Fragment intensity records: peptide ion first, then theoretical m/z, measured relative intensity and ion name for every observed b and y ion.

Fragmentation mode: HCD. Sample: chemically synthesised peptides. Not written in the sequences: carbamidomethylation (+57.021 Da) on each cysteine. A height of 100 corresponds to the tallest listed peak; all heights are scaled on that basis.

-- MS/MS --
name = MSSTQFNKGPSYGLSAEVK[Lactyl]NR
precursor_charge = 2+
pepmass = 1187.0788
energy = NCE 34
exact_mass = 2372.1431
|| mz || Relative || Annotation ||
|| 175.119 || 32 || y1 ||
|| 289.162 || 29 || y2 ||
|| 489.278 || 49 || y3 ||
|| 588.346 || 34 || y4 ||
|| 717.389 || 22 || y5 ||
|| 788.426 || 20 || y6 ||
|| 789.418 || 15 || y14(2+) ||
|| 875.458 || 44 || y7 ||
|| 988.542 || 10 || y8 ||
|| 1045.564 || 71 || y9 ||
|| 1208.627 || 24 || y10 ||
|| 1295.659 || 6 || y11 ||
|| 1392.712 || 61 || y12 ||
|| 1449.733 || 100 || y13 ||

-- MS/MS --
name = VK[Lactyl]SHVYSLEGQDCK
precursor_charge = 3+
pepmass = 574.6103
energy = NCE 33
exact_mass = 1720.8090
|| mz || Relative || Annotation ||
|| 147.113 || 31 || y1 ||
|| 262.645 || 10 || b4(2+) ||
|| 300.192 || 17 || b2 ||
|| 312.179 || 16 || b5(2+) ||
|| 387.224 || 7 || b3 ||
|| 393.711 || 10 || b6(2+) ||
|| 437.227 || 20 || b7(2+) ||
|| 524.283 || 100 || b4 ||
|| 607.250 || 10 || y5 ||
|| 623.351 || 64 || b5 ||
|| 786.414 || 18 || b6 ||
|| 873.446 || 35 || b7 ||
|| 986.531 || 8 || b8 ||

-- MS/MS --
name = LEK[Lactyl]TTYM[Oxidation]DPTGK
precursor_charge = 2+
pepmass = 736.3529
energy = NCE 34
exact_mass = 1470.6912
|| mz || Relative || Annotation ||
|| 147.113 || 8 || y1 ||
|| 204.134 || 18 || y2 ||
|| 243.134 || 21 || b2 ||
|| 305.182 || 11 || y3 ||
|| 402.235 || 100 || y4 ||
|| 443.250 || 36 || b3 ||
|| 517.262 || 23 || y5 ||
|| 544.298 || 5 || b4 ||
|| 615.290 || 6 || y10(2+) ||
|| 664.297 || 22 || y6 ||
|| 827.360 || 25 || y7 ||
|| 928.408 || 51 || y8 ||
|| 1029.456 || 64 || y9 ||
|| 1229.572 || 24 || y10 ||

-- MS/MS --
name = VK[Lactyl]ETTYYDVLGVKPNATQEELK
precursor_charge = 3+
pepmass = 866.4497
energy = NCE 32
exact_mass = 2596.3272
|| mz || Relative || Annotation ||
|| 147.113 || 23 || y1 ||
|| 260.197 || 20 || y2 ||
|| 300.192 || 100 || b2 ||
|| 389.239 || 3 || y3 ||
|| 429.234 || 21 || b3 ||
|| 515.264 || 5 || y9(2+) ||
|| 518.282 || 8 || y4 ||
|| 530.282 || 12 || b4 ||
|| 536.745 || 3 || b8(2+) ||
|| 579.312 || 9 || y10(2+) ||
|| 631.330 || 6 || b5 ||
|| 657.357 || 23 || y12(2+) ||
|| 713.899 || 6 || y13(2+) ||
|| 747.388 || 3 || y6 ||
|| 763.433 || 31 || y14(2+) ||
|| 794.393 || 5 || b6 ||
|| 818.425 || 3 || y7 ||
|| 820.946 || 10 || y15(2+) ||
|| 833.440 || 2 || b14(2+) ||
|| 902.478 || 50 || y16(2+) ||
|| 932.468 || 6 || y8 ||
|| 957.456 || 3 || b7 ||
|| 984.010 || 28 || y17(2+) ||
|| 1029.521 || 95 || y9 ||
|| 1034.533 || 43 || y18(2+) ||
|| 1040.533 || 2 || b18(2+) ||
|| 1085.057 || 44 || y19(2+) ||
|| 1149.579 || 53 || y20(2+) ||
|| 1157.616 || 26 || y10 ||
|| 1284.636 || 2 || b10 ||
|| 1313.706 || 48 || y12 ||
|| 1341.657 || 3 || b11 ||
|| 1426.790 || 19 || y13 ||
|| 1640.885 || 9 || y15 ||
|| 1803.949 || 1 || y16 ||

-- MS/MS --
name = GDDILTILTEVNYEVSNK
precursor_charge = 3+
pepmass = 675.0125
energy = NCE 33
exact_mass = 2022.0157
|| mz || Relative || Annotation ||
|| 147.113 || 18 || y1 ||
|| 173.056 || 36 || b2 ||
|| 261.156 || 25 || y2 ||
|| 288.083 || 100 || b3 ||
|| 348.188 || 73 || y3 ||
|| 401.167 || 49 || b4 ||
|| 447.256 || 52 || y4 ||
|| 514.251 || 10 || b5 ||
|| 576.299 || 52 || y5 ||
|| 615.298 || 17 || b6 ||
|| 728.383 || 12 || b7 ||
|| 739.362 || 42 || y6 ||
|| 853.405 || 76 || y7 ||
|| 952.473 || 45 || y8 ||
|| 1081.516 || 36 || y9 ||
|| 1182.564 || 61 || y10 ||
|| 1295.648 || 30 || y11 ||
|| 1408.732 || 5 || y12 ||